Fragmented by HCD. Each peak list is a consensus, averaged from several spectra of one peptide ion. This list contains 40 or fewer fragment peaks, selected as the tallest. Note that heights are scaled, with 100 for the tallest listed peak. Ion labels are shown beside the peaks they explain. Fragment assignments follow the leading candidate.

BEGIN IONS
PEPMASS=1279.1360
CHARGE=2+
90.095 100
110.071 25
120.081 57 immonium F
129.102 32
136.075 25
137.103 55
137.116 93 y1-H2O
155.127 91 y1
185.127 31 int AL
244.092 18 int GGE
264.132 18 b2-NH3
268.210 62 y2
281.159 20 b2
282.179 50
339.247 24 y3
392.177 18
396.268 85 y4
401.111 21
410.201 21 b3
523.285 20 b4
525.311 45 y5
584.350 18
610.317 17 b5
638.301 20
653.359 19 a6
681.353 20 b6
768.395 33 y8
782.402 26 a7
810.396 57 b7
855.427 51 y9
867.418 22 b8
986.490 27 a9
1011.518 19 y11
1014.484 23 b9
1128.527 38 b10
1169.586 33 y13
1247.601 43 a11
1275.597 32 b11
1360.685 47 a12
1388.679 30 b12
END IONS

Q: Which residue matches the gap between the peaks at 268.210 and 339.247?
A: With a residue mass of 71.037, alanine (A) matches the gap of 71.037.

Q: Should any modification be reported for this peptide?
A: Yes. To be listed: a heavy SILAC label on R2 and a heavy SILAC label on K25.

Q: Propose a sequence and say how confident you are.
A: NR[+10.0083]ELSAEGFNFIGTGVSGGEEGALK[+8.0142]
ID confidence: 0.99